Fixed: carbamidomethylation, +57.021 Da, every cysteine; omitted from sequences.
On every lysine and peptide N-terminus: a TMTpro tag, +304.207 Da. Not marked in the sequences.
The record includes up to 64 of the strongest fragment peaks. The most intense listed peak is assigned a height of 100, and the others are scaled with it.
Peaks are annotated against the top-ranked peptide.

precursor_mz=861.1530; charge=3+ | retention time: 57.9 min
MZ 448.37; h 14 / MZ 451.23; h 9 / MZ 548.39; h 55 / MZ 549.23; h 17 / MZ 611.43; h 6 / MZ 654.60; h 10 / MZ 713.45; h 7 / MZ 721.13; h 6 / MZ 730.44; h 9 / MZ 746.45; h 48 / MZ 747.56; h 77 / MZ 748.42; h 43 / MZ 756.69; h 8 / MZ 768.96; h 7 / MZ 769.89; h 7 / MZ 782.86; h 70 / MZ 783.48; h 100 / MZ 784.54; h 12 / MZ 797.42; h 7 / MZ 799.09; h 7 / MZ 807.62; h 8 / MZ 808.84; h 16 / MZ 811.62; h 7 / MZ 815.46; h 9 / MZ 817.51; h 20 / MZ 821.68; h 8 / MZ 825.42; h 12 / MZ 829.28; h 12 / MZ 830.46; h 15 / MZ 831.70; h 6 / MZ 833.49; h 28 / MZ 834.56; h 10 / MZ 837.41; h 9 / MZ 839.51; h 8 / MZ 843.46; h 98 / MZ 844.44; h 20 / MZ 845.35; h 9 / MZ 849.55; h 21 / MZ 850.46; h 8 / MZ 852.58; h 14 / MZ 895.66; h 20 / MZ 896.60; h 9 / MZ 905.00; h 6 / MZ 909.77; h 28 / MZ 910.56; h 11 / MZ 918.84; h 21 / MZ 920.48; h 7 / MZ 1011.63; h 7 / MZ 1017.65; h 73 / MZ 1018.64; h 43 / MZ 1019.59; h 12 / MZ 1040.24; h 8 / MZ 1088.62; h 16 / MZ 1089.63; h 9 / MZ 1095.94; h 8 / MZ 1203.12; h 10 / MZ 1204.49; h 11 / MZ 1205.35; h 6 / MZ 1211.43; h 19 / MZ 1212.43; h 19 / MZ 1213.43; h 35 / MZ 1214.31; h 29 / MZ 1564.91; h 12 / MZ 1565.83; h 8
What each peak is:
451.23  y1
548.39  y2
746.45  y4
833.49  y5
920.48  y6
1088.62  y8
1095.94  y16 2+
895.66  b3
448.37  b3 2+
654.60  b7 2+
747.56  b9 2+
1564.91  b10
782.86  b10 2+
918.84  b13 2+
815.46  y5-H2O
1017.65  y7 or b15 2+
549.23  y2 iso1
834.56  y5 iso1
896.60  b3 iso1
1565.83  b10 iso1
Interpretation: SAKPNNSGEAPSSPTPK (confidence 99%)
Modified residues: only the fixed ones
Molecular formula: C93[13C]21H188N24[15N]6O36
Calculated monoisotopic mass: 2580.4329 Da
Matched intensity: 41%
Bonds covered: 10 of 16
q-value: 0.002
From protein: DNA ligase 3 (LIG3, P49916)
Residues: 230-246
Species: Homo sapiens

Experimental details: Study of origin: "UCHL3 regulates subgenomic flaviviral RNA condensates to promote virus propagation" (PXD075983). Species of origin: Homo sapiens. Recorded for this sample: strain: HEK293; material: streptavidin pulldown of cell lysate; extract: biotinylated proteins (BASU proximity labelling, streptavidin enrichment); mixed conditions: ZIKV sfRNA-BoxB or control RNA motif, Zika virus or mock infection. Proteins were cut into peptides with trypsin. Instrument and fragmentation method: Q Exactive HF, CID. Fragment tolerance: 0.5 m/z.